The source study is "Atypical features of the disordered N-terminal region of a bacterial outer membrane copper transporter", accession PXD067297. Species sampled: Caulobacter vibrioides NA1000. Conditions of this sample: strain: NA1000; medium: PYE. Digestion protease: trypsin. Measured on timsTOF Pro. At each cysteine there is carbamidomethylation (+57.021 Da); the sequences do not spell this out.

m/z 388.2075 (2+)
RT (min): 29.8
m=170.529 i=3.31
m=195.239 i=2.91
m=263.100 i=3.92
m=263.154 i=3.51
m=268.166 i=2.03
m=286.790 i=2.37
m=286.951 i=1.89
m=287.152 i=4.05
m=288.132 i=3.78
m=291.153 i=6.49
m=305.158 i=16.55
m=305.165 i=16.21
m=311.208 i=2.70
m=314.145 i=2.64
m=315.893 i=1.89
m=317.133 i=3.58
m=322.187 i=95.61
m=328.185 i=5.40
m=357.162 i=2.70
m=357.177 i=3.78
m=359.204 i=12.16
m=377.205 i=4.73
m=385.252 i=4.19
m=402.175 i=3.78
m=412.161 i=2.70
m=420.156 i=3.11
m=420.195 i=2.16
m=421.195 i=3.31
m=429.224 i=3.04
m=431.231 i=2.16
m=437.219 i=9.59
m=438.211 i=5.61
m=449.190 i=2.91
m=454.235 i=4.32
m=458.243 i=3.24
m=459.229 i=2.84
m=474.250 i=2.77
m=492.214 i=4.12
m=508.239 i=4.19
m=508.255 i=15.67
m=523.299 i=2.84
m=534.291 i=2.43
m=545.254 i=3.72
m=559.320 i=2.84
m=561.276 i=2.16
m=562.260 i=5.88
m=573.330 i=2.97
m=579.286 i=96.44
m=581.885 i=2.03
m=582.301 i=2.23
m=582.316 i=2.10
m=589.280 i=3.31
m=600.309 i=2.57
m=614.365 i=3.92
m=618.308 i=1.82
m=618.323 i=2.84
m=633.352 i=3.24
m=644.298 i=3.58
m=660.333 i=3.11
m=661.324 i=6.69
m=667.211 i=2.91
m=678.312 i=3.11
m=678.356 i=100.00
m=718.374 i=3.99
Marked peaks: [(268.166, "b3+"), (305.158, "y2-NH3+"), (322.187, "y2+"), (357.177, "internal VAAD"), (420.195, "y3-NH3+"), (437.219, "y3+"), (454.235, "b5+"), (508.255, "y4+"), (561.276, "y5-H2O+"), (562.260, "y5-NH3+"), (579.286, "y5+"), (661.324, "y6-NH3+"), (678.356, "y6+")]
Candidate peptides:
#1 PVAADFR - 99%
Elemental formula: C35H54N10O10
Matched intensity: 66%
Organism: Caulobacter vibrioides
Observed mass: 774.400 Da